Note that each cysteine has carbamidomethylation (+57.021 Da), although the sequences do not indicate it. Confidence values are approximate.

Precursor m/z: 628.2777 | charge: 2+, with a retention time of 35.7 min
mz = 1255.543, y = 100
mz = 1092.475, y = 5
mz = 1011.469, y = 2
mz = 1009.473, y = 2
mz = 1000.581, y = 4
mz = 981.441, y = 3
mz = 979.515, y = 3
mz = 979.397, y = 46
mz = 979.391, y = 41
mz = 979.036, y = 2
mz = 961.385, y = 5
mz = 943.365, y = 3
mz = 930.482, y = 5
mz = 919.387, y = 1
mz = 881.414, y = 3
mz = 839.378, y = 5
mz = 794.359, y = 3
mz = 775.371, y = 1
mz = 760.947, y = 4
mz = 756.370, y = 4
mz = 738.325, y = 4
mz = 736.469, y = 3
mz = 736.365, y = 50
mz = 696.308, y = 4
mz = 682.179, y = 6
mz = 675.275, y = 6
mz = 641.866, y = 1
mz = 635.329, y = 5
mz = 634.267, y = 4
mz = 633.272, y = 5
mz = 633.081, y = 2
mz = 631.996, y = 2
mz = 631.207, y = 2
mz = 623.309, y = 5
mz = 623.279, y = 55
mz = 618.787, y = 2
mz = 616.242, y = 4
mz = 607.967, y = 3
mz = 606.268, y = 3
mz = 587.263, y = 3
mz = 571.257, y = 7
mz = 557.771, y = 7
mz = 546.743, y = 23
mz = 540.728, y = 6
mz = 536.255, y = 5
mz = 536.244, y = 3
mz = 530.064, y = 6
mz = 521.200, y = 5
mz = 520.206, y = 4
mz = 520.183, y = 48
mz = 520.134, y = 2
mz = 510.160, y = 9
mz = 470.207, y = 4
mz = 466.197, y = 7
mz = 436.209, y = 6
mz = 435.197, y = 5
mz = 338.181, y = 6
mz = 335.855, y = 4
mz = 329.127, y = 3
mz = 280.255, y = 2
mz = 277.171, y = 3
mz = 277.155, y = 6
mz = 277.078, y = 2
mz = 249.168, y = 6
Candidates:
  YLY(ph)LSTMER - 0.99
PTMs: phosphorylation on Y3
Elemental formula: C53H83N12O19PS
Calculated monoisotopic mass: 1254.5356 Da
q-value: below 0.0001
Protein: Cleavage and polyadenylation specificity factor subunit 1 (CPSF1, Q10570)
Location: 1407-1415
Protein's organism: Homo sapiens
Measured neutral mass: 1254.541 Da
Identified fragments: 435.20 = y3 | 536.24 = y4 | 623.28 = y5 | 736.37 = y6 | 979.40 = y7 | 1092.48 = y8 | 546.74 = y8++ | 277.16 = b2 | 520.18 = b3 | 633.27 = b4 | 961.39 = y7-H2O | 1255.54 = p | 470.21 = int. LY(ph)L

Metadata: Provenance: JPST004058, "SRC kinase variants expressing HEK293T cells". organism=Homo sapiens. Conditions of this sample: strain: HEK293T; material: cell lysate; extract: TiO2 phosphopeptide enrichment. The protease used was trypsin.